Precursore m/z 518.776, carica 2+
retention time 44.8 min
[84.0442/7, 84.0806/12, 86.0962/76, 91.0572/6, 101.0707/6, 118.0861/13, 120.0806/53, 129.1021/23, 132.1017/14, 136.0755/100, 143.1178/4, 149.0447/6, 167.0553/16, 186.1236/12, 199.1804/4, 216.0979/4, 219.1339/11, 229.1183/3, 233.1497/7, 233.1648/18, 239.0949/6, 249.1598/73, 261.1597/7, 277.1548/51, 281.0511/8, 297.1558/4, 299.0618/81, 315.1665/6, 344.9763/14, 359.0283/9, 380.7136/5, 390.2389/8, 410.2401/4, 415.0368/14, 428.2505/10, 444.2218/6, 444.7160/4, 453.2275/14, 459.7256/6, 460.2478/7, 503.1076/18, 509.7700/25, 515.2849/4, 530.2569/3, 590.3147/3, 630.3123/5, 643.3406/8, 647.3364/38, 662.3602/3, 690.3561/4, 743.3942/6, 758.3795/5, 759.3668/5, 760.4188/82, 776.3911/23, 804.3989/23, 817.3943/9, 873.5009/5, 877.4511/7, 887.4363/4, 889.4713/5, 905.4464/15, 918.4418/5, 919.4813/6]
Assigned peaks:
132.1017: y1 +I
233.1497: y2 +T
776.3911: y7
889.4713: y8 +L
261.1597: b2 +FL
690.3561: b6
804.3989: b7 +N
905.4464: b8 +T
453.2275: b8^2
758.3795: y7-H2O
759.3668: y7-NH3
887.4363: b8-H2O
444.2218: b8-H2O^2
444.7160: b8-NH3^2
233.1648: a2
662.3602: a6
877.4511: a8
509.7700: p-H2O^2
84.0442: imm. E-H2O
86.0962: imm. L/I
120.0806: imm. F
Proposed sequence: FLERGSNTI
Est. probability: 99%
Modifications: none
Matched intensity: 31%
Bond coverage: 5 of 8
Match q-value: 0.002
Source protein: Exportin-2 (CSE1L, P55060)
Residues: 711-719
Protein's organism: Homo sapiens
Measured neutral mass: 1035.537 Da
Stretches of unproven order: E3-S6
Probably co-isolated: YLIGKESQV, 2+, precursor 518.79. Ions: y1 118.0861, b2 277.1548, b3 390.2389, y5 590.3147, y6 647.3364, y7 760.4188, y8 873.5009, b8 919.4813

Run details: Species sampled: Homo sapiens. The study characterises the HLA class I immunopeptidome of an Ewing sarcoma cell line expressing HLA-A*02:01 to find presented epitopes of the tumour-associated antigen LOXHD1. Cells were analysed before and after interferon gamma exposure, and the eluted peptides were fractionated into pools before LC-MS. No digest: the peptides were measured without adding a protease. Mass spectrometer: Orbitrap Fusion. Fragmentation method: HCD.